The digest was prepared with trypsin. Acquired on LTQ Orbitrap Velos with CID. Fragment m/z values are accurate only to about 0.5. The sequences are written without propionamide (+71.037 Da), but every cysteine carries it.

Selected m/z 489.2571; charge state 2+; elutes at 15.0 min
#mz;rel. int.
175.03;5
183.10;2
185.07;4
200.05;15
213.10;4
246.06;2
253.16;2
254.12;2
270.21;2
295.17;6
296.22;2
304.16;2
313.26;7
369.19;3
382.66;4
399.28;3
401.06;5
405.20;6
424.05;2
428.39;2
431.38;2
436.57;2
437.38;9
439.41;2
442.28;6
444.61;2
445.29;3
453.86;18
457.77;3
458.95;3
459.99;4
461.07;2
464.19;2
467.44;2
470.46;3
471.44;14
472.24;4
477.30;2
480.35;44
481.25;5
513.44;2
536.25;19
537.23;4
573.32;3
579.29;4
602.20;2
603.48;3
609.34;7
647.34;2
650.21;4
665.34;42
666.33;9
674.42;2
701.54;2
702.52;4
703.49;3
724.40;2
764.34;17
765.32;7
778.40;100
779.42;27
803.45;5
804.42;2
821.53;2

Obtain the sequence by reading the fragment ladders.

The neutral mass is 976.500 Da for the 2+ precursor at m/z 489.2571.

y series | from C-terminus | start H2O + H+ (19.018):
y2 304.16: +285.14 = tentatively E + R, or V + W, order unknown
y3 405.20: +101.04 = T
y4 536.25: +131.05 = M
y5 665.34: +129.09 = E
y6 778.40: +113.06 = L/I
Last y ion to MH+: 199.11 = tentatively A + K/Q, order unknown

b series, N-terminal residue first, counted from a proton (1.007):
b2 200.05: +199.04 = tentatively A + K/Q, order unknown
b3 313.26: +113.21 = L/I
b4 442.28: +129.02 = E
b5 573.32: +131.04 = M
b6 674.42: +101.10 = T
b7 803.45: +129.03 = E
Last b -> MH+ - H2O (whole peptide): 156.05 = R

Together the steps give [gap 199.04]LEMTER, with each open stretch written as its mass. L is written for L/I.

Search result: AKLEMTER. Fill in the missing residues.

199.04: AK, 199.132 by calculation
Total: 976.501 Da calculated, 976.500 Da from the precursor.

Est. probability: 0.99
Peak labels: {"200.05": "b2", "295.17": "b3-H2O", "304.16": "y2", "313.26": "b3", "405.20": "y3", "442.28": "b4", "453.86": "y7++", "480.35": "parent-H2O++", "536.25": "y4", "537.23": "y4 iso1", "573.32": "b5", "665.34": "y5", "666.33": "y5 iso1", "674.42": "b6", "778.40": "y6", "779.42": "y6 iso1", "803.45": "b7", "804.42": "b7 iso1"}